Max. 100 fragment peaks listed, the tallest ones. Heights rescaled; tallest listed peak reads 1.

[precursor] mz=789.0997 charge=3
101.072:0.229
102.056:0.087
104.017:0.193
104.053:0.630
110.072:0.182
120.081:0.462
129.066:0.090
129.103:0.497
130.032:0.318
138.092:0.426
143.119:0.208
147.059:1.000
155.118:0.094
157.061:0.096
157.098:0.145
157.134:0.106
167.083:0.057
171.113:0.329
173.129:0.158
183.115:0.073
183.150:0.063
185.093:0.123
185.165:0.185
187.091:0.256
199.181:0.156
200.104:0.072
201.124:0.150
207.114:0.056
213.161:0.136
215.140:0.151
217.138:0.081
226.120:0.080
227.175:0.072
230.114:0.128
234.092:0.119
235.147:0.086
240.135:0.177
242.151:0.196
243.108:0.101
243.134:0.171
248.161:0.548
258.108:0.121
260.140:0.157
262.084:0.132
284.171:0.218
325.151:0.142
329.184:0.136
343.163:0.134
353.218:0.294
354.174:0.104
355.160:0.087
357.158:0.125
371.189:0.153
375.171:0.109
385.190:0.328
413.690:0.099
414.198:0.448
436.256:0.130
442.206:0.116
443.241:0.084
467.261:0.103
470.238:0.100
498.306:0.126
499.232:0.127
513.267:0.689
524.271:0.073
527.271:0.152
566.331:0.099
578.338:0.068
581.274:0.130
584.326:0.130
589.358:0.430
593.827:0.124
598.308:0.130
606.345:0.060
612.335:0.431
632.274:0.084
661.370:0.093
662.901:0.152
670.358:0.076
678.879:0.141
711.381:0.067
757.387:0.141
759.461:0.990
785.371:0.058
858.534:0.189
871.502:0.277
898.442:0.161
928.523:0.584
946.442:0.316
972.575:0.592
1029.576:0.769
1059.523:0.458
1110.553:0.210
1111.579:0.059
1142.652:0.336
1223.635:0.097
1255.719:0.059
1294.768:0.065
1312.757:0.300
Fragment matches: y2 +HK (284.171); y4 +TI (498.306); y5 +Y (661.370); y7 +PL (871.502); y7²⁺ (436.256); y8 +G (928.523); y9 +T (1029.576); y10 +L (1142.652); y12 +GL (1312.757); b2 +PS (185.093); b4 +SA (343.163); b5 +A (414.198); b6 +V (513.267); b7 +V (612.335); b13 (1110.553); b14 +L (1223.635); y1-H2O (129.103); y12-H2O (1294.768); b2-H2O (167.083); b4-H2O (325.151); a2 (157.098); internal-SAA (230.114); internal-AAV (242.151); internal-GGQ (243.108); internal-SAAV (329.184); imm Q (101.072); imm H (110.072)
Possible sequences:
- PSSAAVVGGQQAGLLTGPLYTIHK, near certain, 99%
Calculated monoisotopic mass: 2364.2801 Da | Share of listed intensity explained: 33% | Taxon: Bacillus subtilis

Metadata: The sample was sourced from Bacillus subtilis subsp. subtilis str. 168. The sample: strain: 168. Protease: trypsin. Spectrometer: Q Exactive.